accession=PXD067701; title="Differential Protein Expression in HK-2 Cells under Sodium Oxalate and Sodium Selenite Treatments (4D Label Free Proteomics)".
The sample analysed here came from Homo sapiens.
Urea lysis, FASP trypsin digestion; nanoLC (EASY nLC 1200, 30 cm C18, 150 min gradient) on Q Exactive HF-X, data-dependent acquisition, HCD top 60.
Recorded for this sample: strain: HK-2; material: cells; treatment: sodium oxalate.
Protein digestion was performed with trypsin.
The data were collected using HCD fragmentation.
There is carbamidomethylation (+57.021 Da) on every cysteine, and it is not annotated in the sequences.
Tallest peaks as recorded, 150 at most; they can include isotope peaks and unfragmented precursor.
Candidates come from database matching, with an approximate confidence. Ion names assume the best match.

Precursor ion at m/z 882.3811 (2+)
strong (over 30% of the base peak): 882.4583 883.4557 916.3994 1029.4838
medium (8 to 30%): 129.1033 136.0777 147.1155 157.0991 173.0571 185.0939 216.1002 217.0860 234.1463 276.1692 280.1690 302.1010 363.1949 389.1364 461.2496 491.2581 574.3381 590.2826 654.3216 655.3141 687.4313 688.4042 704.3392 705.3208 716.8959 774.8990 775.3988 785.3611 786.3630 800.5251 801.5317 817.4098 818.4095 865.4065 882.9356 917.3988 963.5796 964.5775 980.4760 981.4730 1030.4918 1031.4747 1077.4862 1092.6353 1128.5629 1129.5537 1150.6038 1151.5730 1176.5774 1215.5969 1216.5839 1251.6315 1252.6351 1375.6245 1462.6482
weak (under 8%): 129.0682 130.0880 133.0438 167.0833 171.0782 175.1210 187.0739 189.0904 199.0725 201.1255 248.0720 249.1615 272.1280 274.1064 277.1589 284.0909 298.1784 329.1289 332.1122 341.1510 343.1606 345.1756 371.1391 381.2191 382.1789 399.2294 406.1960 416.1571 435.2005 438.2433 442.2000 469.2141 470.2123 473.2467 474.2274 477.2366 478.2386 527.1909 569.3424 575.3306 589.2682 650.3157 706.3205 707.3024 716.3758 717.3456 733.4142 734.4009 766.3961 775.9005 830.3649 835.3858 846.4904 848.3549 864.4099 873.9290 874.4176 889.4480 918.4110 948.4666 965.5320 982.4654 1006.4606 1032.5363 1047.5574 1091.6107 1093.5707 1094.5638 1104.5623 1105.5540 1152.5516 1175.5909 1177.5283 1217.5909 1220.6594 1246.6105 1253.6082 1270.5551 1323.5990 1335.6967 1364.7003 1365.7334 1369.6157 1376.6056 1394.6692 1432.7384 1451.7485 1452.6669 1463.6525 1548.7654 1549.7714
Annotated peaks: 129.1033 y1-H2O; 130.0880 y1-NH3; 133.0438 imm. C(cam); 136.0777 imm. Y; 147.1155 y1; 173.0571 b2; 234.1463 y2; 274.1064 a3; 284.0909 b3-H2O; 302.1010 b3; 345.1756 y3-H2O; 363.1949 y3; 389.1364 b4; 473.2467 y4-H2O; 474.2274 y4-NH3; 491.2581 y4; 654.3216 y5; 785.3611 y6; 786.3630 y6+i; 848.3549 b8; 916.3994 y7; 917.3988 y7+i; 1029.4838 y8; 1030.4918 y8+i; 1128.5629 y9; 1215.5969 y10; 1375.6245 y11; 1462.6482 y12; 1463.6525 y12+i
Suggested sequence: DGESCSVLMMYQESK, probability 99%
Mods: only the fixed ones
Molecular formula: C71H114N18O28S3
Calculated monoisotopic mass: 1762.7212 Da
Mass error: +15.0 ppm
Backbone bonds with an ion: 13 of 14
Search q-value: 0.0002
Neutral mass: 1762.748 Da
Peptide ends: one end was not made by the enzyme
Residues whose order the peaks leave open: D1-G2